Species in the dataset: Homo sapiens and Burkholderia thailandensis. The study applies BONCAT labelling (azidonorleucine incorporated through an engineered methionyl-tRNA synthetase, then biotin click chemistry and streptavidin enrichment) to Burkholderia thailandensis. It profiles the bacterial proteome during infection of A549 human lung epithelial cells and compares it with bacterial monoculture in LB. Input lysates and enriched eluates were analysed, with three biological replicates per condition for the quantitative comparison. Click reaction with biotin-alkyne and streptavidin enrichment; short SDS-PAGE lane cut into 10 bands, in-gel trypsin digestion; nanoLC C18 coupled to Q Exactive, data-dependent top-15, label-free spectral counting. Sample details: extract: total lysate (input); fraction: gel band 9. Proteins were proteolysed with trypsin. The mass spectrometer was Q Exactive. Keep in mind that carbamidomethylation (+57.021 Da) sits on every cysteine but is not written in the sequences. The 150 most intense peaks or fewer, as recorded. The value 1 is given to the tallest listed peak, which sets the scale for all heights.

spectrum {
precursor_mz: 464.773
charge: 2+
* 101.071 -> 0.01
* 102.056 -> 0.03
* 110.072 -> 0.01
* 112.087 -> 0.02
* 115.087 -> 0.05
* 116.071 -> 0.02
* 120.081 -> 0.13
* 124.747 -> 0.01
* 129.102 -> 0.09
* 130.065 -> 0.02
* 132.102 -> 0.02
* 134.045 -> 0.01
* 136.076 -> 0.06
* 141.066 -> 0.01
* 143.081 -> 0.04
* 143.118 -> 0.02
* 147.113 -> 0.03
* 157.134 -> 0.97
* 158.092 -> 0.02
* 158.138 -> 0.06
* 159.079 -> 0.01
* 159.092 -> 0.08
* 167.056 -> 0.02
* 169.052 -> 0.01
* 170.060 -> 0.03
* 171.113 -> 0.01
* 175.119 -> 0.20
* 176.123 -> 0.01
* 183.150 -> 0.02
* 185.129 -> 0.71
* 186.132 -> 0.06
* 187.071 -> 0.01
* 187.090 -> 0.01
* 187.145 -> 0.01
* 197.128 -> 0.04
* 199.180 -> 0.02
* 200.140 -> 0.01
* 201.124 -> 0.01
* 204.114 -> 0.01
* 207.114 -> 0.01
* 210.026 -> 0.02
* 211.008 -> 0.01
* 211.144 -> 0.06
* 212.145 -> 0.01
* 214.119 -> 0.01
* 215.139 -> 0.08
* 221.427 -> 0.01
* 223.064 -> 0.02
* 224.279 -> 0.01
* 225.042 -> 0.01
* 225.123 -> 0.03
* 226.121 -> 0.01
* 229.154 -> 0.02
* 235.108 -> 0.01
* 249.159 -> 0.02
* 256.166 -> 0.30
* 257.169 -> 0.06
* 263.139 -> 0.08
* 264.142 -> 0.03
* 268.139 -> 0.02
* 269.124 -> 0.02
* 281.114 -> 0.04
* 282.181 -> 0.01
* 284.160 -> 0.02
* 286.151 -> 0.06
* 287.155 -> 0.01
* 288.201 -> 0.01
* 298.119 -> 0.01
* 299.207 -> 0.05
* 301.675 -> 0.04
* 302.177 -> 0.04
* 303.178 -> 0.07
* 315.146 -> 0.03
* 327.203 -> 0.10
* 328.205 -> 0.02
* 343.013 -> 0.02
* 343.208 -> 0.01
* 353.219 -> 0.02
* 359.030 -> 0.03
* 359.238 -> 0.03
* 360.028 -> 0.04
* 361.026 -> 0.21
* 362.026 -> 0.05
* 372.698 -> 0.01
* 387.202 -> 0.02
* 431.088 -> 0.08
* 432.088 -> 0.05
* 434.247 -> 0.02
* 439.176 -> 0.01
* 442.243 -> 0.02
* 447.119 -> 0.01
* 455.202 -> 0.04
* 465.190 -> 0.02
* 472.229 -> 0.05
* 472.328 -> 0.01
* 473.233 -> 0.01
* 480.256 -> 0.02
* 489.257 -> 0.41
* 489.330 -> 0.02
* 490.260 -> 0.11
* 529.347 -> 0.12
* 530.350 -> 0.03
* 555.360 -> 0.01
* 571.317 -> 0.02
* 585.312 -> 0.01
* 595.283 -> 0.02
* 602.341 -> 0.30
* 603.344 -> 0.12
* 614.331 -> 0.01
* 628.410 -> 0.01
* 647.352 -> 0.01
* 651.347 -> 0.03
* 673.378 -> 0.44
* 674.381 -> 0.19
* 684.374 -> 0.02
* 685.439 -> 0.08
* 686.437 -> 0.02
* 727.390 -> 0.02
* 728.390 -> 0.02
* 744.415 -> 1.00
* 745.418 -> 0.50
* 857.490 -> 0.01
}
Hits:
  ALAAIWQR: 99%
Theoretical neutral mass: 927.5290 Da | Cleavages seen: 6 of 7 | Organism: Burkholderia thailandensis
Assignments: 101.071 imm Q; 112.087 imm R-NH3; 115.087 internal AA-CO; 143.081 internal AA; 157.134 a(2); 158.092 y(1)-NH3; 158.138 a(2) 13C; 159.092 imm W; 175.119 y(1); 176.123 y(1) 13C; 185.129 b(2); 186.132 b(2) 13C; 256.166 b(3); 257.169 b(3) 13C; 286.151 y(2)-NH3; 287.155 y(2)-NH3 13C; 299.207 a(4); 301.675 y(4)^2; 303.178 y(2); 315.146 internal WQ; 327.203 b(4); 328.205 b(4) 13C; 442.243 internal AAIW; 472.229 y(3)-NH3; 473.233 y(3)-NH3 13C; 489.257 y(3); 490.260 y(3) 13C; 585.312 y(4)-NH3; 602.341 y(4); 603.344 y(4) 13C; 673.378 y(5); 674.381 y(5) 13C; 727.390 y(6)-NH3; 744.415 y(6); 745.418 y(6) 13C